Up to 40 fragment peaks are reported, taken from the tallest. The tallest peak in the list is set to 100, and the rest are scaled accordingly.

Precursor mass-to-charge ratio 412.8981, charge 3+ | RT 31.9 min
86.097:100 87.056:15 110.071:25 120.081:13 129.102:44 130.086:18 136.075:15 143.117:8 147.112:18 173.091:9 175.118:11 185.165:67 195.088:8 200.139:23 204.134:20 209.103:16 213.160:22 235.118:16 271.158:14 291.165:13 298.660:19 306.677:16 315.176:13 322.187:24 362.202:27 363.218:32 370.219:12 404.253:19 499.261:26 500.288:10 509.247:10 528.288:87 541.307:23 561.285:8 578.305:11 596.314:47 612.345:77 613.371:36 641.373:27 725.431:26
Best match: RGTVNLPHGTGK
Confidence in the match: very high, 99%
Modifications: none; Formula: C52H89N19O16; Matched intensity: 52%; Bond coverage: 7 of 11; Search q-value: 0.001; Taxon: Amycolatopsis mediterranei; Observed mass: 1235.672 Da
Labelled peaks:
m/z 86.10: imm. L/I
m/z 87.06: imm. N
m/z 110.07: imm. H
m/z 129.10: y1-H2O
m/z 130.09: y1-NH3
m/z 147.11: y1
m/z 173.09: y4-NH3^2+
m/z 195.09: int HG
m/z 204.13: y2
m/z 235.12: int PH
m/z 298.66: y6^2+
m/z 315.18: b3
m/z 362.20: y4
m/z 499.26: y5
m/z 528.29: b5
m/z 578.31: y6-H2O
m/z 596.31: y6
m/z 641.37: b6

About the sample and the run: Sample species: Amycolatopsis mediterranei S699. Proteome profiling compares wild type Amycolatopsis mediterranei S699 with the mutant DCO#34, which produces 24-desmethylrifamycin B, at 42 h and 96 h of growth to study how rifamycin and its analog are made. A strain that does not produce the analog serves as negative control. Sample conditions: material: cells. Proteolytic enzyme: trypsin. Run on Q Exactive.